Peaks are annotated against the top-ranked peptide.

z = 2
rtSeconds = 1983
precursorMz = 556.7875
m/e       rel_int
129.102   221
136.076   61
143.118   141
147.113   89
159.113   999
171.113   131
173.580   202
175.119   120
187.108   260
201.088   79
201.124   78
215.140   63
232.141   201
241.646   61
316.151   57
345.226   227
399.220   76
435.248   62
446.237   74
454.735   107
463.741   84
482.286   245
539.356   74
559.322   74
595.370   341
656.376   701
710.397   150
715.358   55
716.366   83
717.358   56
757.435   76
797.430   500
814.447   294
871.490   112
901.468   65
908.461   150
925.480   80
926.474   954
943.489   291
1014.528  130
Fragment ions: GL-CO internal (143.12); a(2) (159.11); GL internal (171.11); y(1) (175.12); b(2) (187.11); b(3) (316.15); y(3) (345.23); y(7)²⁺ (399.22); y(8)-H2O²⁺ (454.74); y(8)²⁺ (463.74); y(4) (482.29); y(5) (595.37); y(6) (710.40); y(7) (797.43); y(8)-H2O (908.46); y(8) (926.47)
Leading candidate: SVESDIHGLR
Probability correct: 0.99
Other contenders: none
Monoisotopic mass: 1111.5622 Da
Mass error: -1.6 ppm
Share of listed intensity explained: 58%
Cleavages seen: 7 of 9
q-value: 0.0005
Neutral mass: 1111.560 Da
Specificity: one end was not made by the enzyme
Residues the ladder does not order: S1-V2, G8-L9

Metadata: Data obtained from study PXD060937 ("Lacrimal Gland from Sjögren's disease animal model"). The analysed material came from Mus musculus. Experimental condition: material: lacrimal gland; strain: NOR/LtJ (NOD-derived); health: Sjögren's disease model (dry eye); time: 38 weeks of age; extract: urea lysate, S-Trap tryptic digest. The digestion used trypsin. MS instrument: Orbitrap Fusion ETD | fragmentation: HCD.